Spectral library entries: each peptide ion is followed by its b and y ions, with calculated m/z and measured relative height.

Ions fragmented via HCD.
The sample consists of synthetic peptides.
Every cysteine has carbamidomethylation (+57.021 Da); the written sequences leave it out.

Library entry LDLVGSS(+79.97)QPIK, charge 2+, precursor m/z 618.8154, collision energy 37
147.113	32	y(1)
229.118	100	b(2)
260.197	14	y(2)
342.202	47	b(3)
357.250	77	y(3)
485.308	23	y(4)
796.360	24	y(7)
895.428	9	y(8)

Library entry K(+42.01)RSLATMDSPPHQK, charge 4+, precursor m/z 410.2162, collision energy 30
147.113	31	y(1)
207.627	3	b(3)^2
255.145	3	y(4)^2
264.169	5	b(4)^2
275.171	16	y(2)
299.687	3	b(5)^2
303.672	62	y(5)^2
327.214	15	b(2)
347.188	22	y(6)^2
347.499	3	y(9)^3
350.211	7	b(6)^2
377.194	3	b(10)^3
404.701	17	y(7)^2
412.230	36	y(3)
414.246	60	b(3)
470.221	9	y(8)^2
509.283	66	y(4)
520.745	8	y(9)^2
527.330	100	b(4)
598.367	73	b(5)
606.336	90	y(5)
693.368	40	y(6)
699.415	26	b(6)
808.395	48	y(7)
939.435	9	y(8)

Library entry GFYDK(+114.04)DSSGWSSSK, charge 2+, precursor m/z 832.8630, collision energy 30
147.113	14	y(1)
205.097	26	b(2)
234.145	26	y(2)
321.177	35	y(3)
368.160	13	b(3)
408.209	58	y(4)
483.187	9	b(4)
591.773	26	y(10)^2
594.288	18	y(5)
649.286	23	y(11)^2
651.310	34	y(6)
725.325	11	b(5)
730.818	48	y(12)^2
738.342	35	y(7)
804.352	17	y(13)^2
825.374	63	y(8)
840.352	8	b(6)
940.401	100	y(9)
1014.416	4	b(8)
1071.438	3	b(9)
1182.539	30	y(10)
1257.517	4	b(10)
1297.566	35	y(11)
1460.629	10	y(12)

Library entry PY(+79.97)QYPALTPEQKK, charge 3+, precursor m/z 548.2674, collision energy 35
147.113	6	y(1)
275.208	7	y(2)
315.184	20	y(5)^2
341.090	12	b(2)
365.708	4	y(6)^2
403.266	11	y(3)
469.148	44	b(3)
532.309	9	y(4)
629.362	68	y(5)
632.212	100	b(4)
729.264	4	b(5)
730.409	22	y(6)
800.302	51	b(6)
843.493	9	y(7)
913.386	6	b(7)
914.531	4	y(8)

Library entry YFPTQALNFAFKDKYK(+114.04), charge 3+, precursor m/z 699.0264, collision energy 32
261.156	41	y(1)
311.139	30	b(2)
408.192	1	b(3)
424.219	36	y(2)
471.756	5	y(6)^2
507.274	6	y(7)^2
552.314	21	y(3)
580.809	5	y(8)^2
637.830	15	y(9)^2
667.341	33	y(4)
694.372	27	y(10)^2
714.869	2	b(12)^2
729.891	54	y(11)^2
772.383	15	b(13)^2
793.920	52	y(12)^2
795.436	32	y(5)
821.419	2	b(7)
836.430	13	b(14)^2
844.444	76	y(13)^2
892.970	100	y(14)^2
942.504	44	y(6)
966.504	3	y(15)^2
1013.541	35	y(7)
1160.610	18	y(8)
1274.653	31	y(9)
1387.737	12	y(10)
1458.774	12	y(11)
1586.833	2	y(12)